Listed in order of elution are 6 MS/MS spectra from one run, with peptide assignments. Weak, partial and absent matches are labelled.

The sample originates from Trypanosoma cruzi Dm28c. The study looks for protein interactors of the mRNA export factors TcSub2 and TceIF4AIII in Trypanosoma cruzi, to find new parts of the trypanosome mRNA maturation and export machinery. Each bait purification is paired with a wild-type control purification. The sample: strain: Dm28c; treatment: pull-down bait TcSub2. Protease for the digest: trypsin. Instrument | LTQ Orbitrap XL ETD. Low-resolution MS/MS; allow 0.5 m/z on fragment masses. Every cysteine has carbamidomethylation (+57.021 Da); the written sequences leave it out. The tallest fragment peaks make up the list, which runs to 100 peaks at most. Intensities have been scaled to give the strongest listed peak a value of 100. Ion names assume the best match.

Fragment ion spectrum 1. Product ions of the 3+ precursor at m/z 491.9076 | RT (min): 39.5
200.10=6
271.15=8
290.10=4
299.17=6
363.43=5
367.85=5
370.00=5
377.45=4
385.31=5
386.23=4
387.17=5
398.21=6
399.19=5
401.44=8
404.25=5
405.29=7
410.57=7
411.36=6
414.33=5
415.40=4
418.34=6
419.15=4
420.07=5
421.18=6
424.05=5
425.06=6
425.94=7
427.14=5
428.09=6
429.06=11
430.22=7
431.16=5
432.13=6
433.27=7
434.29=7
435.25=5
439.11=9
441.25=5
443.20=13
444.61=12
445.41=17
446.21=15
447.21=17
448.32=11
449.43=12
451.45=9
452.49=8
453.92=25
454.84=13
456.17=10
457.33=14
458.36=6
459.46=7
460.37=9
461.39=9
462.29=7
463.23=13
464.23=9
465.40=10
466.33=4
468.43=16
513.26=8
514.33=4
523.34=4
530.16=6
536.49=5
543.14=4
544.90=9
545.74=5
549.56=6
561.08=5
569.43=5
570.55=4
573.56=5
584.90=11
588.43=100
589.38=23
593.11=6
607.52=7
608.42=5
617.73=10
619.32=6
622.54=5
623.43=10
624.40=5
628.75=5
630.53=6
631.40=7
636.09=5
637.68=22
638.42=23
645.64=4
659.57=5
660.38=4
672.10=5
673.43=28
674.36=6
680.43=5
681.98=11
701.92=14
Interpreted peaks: y2 +S[Formyl]R (290.10); y7++ (445.41); y9++ +QA (544.90); y10++ +S (588.43); y11++ +V (637.68); y12++ +A (673.43); y12+++ (449.43); y13++ +G (701.92); b3 +AGA (200.10); b4 +V (299.17); b9++ (443.20)
Peptide call: AGAVSQAYHDLAS[Formyl]R (confidence 0.80); alternatively something else (confidence 0.20)

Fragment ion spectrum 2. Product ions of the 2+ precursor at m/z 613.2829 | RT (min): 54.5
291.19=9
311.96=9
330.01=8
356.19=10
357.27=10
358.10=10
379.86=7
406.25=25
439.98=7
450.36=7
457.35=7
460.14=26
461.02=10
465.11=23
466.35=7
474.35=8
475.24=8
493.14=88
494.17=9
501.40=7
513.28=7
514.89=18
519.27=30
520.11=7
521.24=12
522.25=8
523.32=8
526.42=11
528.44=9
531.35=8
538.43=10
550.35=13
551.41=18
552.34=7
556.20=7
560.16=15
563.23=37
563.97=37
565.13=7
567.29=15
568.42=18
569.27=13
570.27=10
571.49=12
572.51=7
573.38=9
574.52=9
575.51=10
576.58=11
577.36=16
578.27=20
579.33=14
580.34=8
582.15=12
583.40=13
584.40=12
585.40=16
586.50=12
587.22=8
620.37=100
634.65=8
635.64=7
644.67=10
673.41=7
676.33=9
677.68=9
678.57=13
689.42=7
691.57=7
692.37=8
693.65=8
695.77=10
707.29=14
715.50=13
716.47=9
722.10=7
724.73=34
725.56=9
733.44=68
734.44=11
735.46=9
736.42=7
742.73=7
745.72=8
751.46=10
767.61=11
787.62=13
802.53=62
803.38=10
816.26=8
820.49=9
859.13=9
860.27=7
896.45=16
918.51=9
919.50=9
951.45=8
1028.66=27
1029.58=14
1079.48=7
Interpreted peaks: y3 +GSK (291.19); y4 +D (406.25); y5 +L (519.27); y6 +T (620.37); y7 +I (733.44); y8 +Y (896.45); b3 +[Formyl]-EGD (330.01); b4 +Y (493.14); b6 +IT (707.29); b10 (1079.48); y5-H2O (501.40); b6-H2O (689.42); b4 M+1 (494.17); y5 M+1 (520.11); y7 M+1 (734.44)
Peptide call: [Formyl]-EGDYITLDGSK (confidence 0.85); alternatively something else (confidence 0.15)
Molecular formula: C52H80N12O22; Organism: Trypanosoma cruzi

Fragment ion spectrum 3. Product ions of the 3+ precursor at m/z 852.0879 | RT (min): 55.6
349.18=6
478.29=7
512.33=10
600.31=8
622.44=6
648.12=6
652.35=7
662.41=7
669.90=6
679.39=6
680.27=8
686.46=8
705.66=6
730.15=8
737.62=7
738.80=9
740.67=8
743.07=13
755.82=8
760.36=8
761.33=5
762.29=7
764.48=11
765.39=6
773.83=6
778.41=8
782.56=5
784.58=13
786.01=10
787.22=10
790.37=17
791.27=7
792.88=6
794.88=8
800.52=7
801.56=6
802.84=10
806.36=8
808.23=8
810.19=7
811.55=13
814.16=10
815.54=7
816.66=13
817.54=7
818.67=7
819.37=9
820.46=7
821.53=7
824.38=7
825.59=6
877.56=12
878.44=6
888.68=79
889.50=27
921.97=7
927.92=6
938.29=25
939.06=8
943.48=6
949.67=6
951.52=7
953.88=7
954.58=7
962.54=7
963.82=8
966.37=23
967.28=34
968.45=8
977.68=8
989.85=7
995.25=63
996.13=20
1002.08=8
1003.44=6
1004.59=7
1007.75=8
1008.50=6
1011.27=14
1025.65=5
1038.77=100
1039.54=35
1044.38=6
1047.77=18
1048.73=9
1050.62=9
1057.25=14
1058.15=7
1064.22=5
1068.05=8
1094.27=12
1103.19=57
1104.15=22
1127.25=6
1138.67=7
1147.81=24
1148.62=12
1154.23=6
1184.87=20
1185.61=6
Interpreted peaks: y4 (512.33); y6 +HD (764.48); y9 +VAL (1047.77); y17++ (888.68); y18++ +V (938.29); y20++ +GG (995.25); y21++ +S (1038.77); y22++ +E (1103.19); y23++ +Y (1184.87); y24+++ +A (814.16); b3 +NAY (349.18); b4 +E (478.29); b6 +SG (622.44); b7 +G (679.39); b8 +V (778.41); y15++ or y23+++ (790.37); y7 or b9 (877.56); y6 M+1 (765.39); y9 M+1 (1048.73)
Peptide call: NAYESGGVVPGAGAFEVALHDHLSR with an M+1 precursor (confidence 0.99)
Molecular formula: C112H169N33O36; Organism: Trypanosoma cruzi

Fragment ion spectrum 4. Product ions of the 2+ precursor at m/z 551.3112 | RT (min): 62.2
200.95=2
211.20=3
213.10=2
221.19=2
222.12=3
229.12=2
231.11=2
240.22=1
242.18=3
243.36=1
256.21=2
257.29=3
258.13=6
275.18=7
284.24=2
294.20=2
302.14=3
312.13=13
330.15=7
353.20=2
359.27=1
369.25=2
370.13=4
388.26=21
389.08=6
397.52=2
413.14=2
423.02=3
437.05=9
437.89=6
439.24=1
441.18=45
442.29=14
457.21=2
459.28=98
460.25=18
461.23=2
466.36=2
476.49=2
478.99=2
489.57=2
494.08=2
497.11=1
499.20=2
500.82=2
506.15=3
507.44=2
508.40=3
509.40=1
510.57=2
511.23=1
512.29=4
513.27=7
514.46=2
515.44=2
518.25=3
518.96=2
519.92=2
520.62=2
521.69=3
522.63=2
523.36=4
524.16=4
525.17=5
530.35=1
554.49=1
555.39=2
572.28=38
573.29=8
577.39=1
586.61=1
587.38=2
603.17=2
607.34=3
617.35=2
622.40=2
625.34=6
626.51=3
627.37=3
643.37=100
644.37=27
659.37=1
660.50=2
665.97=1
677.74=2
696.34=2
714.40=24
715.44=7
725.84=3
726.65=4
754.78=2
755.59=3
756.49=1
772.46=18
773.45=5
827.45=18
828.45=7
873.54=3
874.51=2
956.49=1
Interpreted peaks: y2 +QK (275.18); y3 +L (388.26); y4 +A (459.28); y6 +IA (643.37); y7 +E (772.46); y8 +T (873.54); b2 +[Formyl]-SL (229.12); b3 +T (330.15); b5 +EI (572.28); b7 +AA (714.40); b8 +L (827.45); y2-NH3 (258.13); y5-H2O (512.29); y5-NH3 (513.27); b2-H2O (211.20); b3-H2O (312.13); b4-H2O (441.18); b6-H2O (625.34); b7-H2O (696.34); a3 (302.14); y3 M+1 (389.08); y4 M+1 (460.25); y5-NH3 M+1 (514.46); b5 M+1 (573.29); b6-H2O M+1 (626.51); y6 M+1 (644.37); b7 M+1 (715.44); y7 M+1 (773.45); b8 M+1 (828.45)
Peptide call: [Formyl]-SLTEIAALQK (confidence 0.90)
Molecular formula: C48H84N12O17; Organism: Trypanosoma cruzi

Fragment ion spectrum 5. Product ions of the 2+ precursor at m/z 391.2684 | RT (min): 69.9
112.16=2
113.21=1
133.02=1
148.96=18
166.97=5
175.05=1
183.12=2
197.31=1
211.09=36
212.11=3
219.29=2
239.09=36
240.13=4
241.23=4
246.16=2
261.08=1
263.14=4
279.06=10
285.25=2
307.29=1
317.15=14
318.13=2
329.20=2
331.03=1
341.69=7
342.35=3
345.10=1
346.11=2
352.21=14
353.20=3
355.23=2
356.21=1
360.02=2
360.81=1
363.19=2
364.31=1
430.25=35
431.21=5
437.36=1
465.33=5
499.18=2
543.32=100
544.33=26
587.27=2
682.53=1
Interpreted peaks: y3 +AAR (317.15); y4 +L (430.25); y5 +L (543.32); b2 +[Delta:H(2)C(2)]-VL (239.09); b3 +L (352.21); b4 +L (465.33); a2 (211.09); b3 M+1 (353.20); y4 M+1 (431.21); y5 M+1 (544.33)
Peptide call: [Delta:H(2)C(2)]-VLLLAAR (confidence 0.55); alternatively something else (confidence 0.45)

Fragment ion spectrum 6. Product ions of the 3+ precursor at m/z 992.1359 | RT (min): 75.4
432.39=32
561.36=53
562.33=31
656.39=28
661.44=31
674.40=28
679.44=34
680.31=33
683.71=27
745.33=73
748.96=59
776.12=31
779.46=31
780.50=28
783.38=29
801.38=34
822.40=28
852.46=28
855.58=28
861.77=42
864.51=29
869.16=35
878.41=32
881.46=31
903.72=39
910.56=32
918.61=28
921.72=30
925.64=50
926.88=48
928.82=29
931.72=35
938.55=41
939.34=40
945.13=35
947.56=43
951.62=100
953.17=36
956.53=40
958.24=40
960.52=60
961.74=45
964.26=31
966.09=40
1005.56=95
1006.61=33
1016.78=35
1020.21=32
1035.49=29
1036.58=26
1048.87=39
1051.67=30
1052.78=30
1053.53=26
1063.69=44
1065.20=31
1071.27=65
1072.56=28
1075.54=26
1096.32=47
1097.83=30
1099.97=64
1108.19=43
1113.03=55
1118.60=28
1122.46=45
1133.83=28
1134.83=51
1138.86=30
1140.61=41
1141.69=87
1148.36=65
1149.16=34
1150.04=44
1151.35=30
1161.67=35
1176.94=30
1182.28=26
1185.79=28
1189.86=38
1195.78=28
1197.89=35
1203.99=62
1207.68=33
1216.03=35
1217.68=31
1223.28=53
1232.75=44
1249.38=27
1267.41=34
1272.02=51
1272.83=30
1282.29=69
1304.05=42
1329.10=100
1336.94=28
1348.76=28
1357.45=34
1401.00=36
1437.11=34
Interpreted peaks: y4 (432.39); y5 +E (561.36); y6 +L (674.40); y7 +A (745.33); y9 +ME (1005.56); y10 +I (1118.60); y11 +N (1232.75); b6 (679.44); b11 (1140.61); b19++ (928.82); b23++ (1151.35); b24++ +L (1207.68); b27++ +ELG (1357.45); b28++ +S (1401.00); y6-H2O (656.39); b10-H2O (1035.49); y25++ or b25++ (1272.02); y9 M+1 (1006.61)
Peptide call: [Acetyl]-TTTSFVTSDASGSTSQAANIMEALELGSR (confidence 0.80); alternatively something else (confidence 0.20)